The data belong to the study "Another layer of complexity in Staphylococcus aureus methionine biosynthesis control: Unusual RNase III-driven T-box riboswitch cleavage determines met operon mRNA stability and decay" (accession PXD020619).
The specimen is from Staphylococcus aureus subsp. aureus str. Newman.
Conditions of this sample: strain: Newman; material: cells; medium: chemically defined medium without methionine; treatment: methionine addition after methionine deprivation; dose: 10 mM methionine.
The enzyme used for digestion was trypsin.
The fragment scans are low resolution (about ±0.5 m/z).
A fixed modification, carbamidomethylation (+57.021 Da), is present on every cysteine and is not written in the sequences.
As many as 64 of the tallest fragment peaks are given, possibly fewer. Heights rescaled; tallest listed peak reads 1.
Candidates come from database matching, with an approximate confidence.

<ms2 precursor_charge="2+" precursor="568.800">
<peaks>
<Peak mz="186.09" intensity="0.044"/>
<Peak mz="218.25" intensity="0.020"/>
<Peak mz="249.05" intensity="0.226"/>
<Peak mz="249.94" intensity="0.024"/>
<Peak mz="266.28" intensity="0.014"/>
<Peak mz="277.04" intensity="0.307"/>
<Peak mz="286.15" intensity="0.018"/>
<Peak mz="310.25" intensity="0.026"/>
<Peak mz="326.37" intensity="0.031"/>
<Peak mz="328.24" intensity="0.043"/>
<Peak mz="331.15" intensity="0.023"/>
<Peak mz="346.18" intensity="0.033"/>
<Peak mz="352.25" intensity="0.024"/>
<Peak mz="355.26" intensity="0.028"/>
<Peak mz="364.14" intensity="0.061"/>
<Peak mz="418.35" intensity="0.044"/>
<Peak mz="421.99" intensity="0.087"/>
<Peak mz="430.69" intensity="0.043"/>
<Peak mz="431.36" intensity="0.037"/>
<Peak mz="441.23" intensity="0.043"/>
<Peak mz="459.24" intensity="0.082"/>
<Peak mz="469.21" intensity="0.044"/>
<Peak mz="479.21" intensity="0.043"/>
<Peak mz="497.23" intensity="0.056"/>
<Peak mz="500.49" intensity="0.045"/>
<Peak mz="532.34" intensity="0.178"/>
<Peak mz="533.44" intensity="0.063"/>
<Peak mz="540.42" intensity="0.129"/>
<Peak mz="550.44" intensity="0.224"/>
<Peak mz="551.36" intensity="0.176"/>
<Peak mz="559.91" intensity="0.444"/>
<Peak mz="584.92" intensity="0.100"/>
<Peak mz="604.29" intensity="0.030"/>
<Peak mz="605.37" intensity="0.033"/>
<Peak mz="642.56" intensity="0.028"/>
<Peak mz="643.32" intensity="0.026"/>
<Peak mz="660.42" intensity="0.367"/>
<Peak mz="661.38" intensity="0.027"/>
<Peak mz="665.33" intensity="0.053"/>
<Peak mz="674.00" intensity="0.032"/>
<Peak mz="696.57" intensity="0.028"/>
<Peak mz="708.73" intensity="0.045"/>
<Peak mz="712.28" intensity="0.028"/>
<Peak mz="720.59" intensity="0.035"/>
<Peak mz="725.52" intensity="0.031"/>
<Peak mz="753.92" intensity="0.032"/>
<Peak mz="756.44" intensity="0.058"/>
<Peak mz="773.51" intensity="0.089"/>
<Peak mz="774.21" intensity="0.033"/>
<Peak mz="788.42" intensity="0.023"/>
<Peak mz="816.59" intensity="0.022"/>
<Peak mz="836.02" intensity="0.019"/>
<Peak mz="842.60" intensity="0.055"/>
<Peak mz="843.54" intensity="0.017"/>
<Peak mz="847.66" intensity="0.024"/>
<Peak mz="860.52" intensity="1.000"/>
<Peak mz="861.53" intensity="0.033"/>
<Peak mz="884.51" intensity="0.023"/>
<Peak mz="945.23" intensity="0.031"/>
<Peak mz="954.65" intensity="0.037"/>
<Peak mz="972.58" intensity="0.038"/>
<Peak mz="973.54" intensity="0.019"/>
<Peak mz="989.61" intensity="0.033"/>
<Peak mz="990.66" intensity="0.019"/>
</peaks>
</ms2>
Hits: {"FESIQNSLAK": 0.99}
Formula: C50H81N13O17
Calculated monoisotopic mass: 1135.5873 Da
Taxon: Staphylococcus aureus
Termini: one end was not made by the enzyme
Annotated peaks:
y2 +AK	218.25
y4 +SL	418.35
y5 +N	532.34
y6 +Q	660.42
y7 +I	773.51
y8 +S	860.52
y9 +E	989.61
b2 +FE	277.04
b3 +S	364.14
b5 +IQ	605.37
y7-NH3	756.44
y8-H2O	842.60
y8-H2O²⁺	421.99
b3-H2O	346.18
b4-H2O	459.24
b7-H2O	788.42
a2	249.05
p-H2O²⁺	559.91
y5 isotope	533.44
y6 isotope	661.38
y8 isotope	861.53